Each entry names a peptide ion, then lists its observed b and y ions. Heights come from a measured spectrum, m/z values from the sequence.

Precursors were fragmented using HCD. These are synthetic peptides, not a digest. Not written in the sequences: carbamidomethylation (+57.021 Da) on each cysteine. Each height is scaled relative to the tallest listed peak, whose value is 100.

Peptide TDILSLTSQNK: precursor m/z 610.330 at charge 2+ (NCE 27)
147.113 3 y1
217.082 32 b2
261.156 7 y2
330.166 65 b3
389.214 3 y3
443.250 13 b4
476.246 20 y4
502.293 6 y9^2+
530.282 6 b5
559.806 2 y10^2+
577.294 34 y5
643.366 3 b6
690.378 27 y6
744.414 3 b7
777.410 100 y7
890.494 67 y8
1003.578 18 y9
1118.605 2 y10

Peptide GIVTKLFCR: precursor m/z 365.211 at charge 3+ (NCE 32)
171.113 12 b2
175.119 18 y1
270.181 3 b3
335.150 9 y2
362.202 18 y5^2+
412.726 13 y6^2+
462.260 3 y7^2+
482.218 51 y3
595.302 100 y4
723.397 33 y5
824.445 15 y6

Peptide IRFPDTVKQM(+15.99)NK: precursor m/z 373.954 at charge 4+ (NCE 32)
147.113 14 y1
209.134 3 b3^2+
222.120 3 y5^3+
261.156 13 y2
270.192 100 b2
327.167 3 y8^3+
332.676 19 y5^2+
382.210 13 y6^2+
408.191 15 y3
417.261 75 b3
432.734 10 y7^2+
460.575 3 y11^3+
490.247 6 y8^2+
536.250 20 y4
538.774 1 y9^2+
629.341 22 b5
664.345 41 y5
730.388 4 b6
763.413 6 y6

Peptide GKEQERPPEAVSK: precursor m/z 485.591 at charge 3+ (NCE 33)
147.113 23 y1
186.124 37 b2
234.145 42 y2
315.166 10 b3
333.213 5 y3
364.203 3 y7^2+
364.688 5 b6^2+
404.250 6 y4
413.214 2 b7^2+
442.253 6 y8^2+
461.741 1 b8^2+
506.775 11 y9^2+
526.262 7 b9^2+
533.293 2 y5
561.781 32 b10^2+
570.804 34 y10^2+
611.315 17 b11^2+
630.346 3 y6
635.325 100 y11^2+
654.831 8 b12^2+
727.398 11 y7
728.369 6 b6
1012.542 3 y9
1051.517 2 b9
1122.554 5 b10

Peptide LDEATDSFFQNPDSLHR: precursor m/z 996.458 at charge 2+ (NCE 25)
175.119 24 y1
229.118 8 b2
312.178 32 y2
358.161 16 b3
425.262 8 y3
429.198 16 b4
512.294 36 y4
530.246 8 b5
645.273 24 b6
724.374 100 y6
731.839 4 y12^2+
782.363 12 y13^2+
817.882 20 y14^2+
838.417 72 y7
879.373 12 b8
882.403 44 y15^2+
939.916 8 y16^2+
966.475 52 y8
1026.442 8 b9
1113.544 72 y9
1154.500 8 b10
1260.612 28 y10
1268.543 16 b11
1347.644 40 y11
1462.671 24 y12
1563.719 16 y13
1817.798 12 b16

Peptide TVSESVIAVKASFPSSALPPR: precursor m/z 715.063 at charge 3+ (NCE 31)
175.119 14 y1
201.123 70 b2
272.172 4 y2
288.155 9 b3
369.224 68 y3
412.735 30 y8^2+
417.198 3 b4
482.309 18 y4
553.346 14 y5
603.298 3 b6
629.351 27 y12^2+
640.378 27 y6
678.885 13 y13^2+
714.404 18 y14^2+
727.410 30 y7
770.946 36 y15^2+
820.480 9 y16^2+
824.462 95 y8
863.996 16 y17^2+
886.488 16 b9
928.517 4 y18^2+
971.531 22 y9
972.033 100 y19^2+
1058.563 45 y10
1129.600 62 y11
1257.695 36 y12
1356.763 10 y13
1427.801 12 y14

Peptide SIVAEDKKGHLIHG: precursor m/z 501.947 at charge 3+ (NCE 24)
201.123 21 b2
213.098 6 y2
300.192 4 b3
445.272 4 y8^2+
502.785 9 y9^2+
567.307 7 y10^2+
602.825 34 y11^2+
633.347 1 y6
652.359 100 y12^2+